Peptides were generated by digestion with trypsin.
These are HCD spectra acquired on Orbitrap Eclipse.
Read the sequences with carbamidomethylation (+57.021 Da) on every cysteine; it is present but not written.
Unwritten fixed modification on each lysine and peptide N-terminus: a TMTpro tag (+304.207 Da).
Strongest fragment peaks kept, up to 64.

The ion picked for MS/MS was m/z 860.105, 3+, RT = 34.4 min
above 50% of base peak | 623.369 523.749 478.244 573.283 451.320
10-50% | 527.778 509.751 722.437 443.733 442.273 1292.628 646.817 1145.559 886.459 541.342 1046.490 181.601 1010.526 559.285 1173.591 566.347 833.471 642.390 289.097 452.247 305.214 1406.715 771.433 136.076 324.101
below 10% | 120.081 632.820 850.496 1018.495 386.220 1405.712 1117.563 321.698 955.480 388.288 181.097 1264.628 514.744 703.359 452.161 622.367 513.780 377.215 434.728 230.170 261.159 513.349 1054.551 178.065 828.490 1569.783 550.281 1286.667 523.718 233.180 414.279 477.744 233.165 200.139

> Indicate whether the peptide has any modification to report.
No, none to report.

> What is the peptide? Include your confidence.
HVTEDCVFIYCQVGDK
Estimated confidence: 99%

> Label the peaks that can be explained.
120.081 = imm(F), 136.076 = imm(Y), 233.165 = FI-CO internal, 261.159 = FI internal, 289.097 = CQ internal, 305.214 = intact tag, 321.698 = b3++, 324.101 = YC internal, 377.215 = b4-H2O++, 386.220 = b4++, 414.279 = a1+, 434.728 = b5-H2O++, 442.273 = b1+, 443.733 = b5++, 451.320 = y1+, 452.161 = YCQ internal, 513.349 = a2+, 514.744 = b6-H2O++, 523.749 = b6++, 541.342 = b2+, 566.347 = y2+, 573.283 = b7++, 623.369 = y3+, 642.390 = b3+, 646.817 = b8++, 703.359 = b9++, 722.437 = y4+, 771.433 = b4+, 833.471 = y5-NH3+, 850.496 = y5+, 886.459 = b5+, 1010.526 = y6+, 1018.495 = a6+, 1046.490 = b6+, 1117.563 = a7+, 1145.559 = b7+, 1173.591 = y7+, 1264.628 = a8+, 1286.667 = y8+, 1292.628 = b8+, 1405.712 = b9+, 1406.715 = b9+ isotope

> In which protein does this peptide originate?
Thioredoxin domain-containing protein 17 (Txndc17, Q9CQM5), residues 59 to 74.

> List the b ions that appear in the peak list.
b1, b2, b3, b4, b5, b6, b7, b8 and b9.

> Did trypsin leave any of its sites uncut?
No missed cleavages.

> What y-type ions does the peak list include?
y1, y2, y3, y4, y5, y6, y7 and y8.